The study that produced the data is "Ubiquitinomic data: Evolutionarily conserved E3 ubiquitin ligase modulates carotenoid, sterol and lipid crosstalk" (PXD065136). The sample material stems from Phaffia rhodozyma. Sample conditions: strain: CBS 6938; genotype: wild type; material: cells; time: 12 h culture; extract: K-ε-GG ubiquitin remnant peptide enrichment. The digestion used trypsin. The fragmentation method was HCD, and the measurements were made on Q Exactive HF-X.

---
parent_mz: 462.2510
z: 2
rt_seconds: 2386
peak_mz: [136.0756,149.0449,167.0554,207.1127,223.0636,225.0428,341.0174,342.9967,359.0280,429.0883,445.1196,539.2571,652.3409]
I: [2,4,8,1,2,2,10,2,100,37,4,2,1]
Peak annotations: y(4)+ at 539.2571 | y(5)+ +I at 652.3409 | Imm-Y at 136.0756
Best hit: TGLISYNR, highly likely, 90%
Share of listed intensity explained: 3% | Cleavages seen: 2 of 7 | Organism: Phaffia rhodozyma | Measured neutral mass: 922.487 Da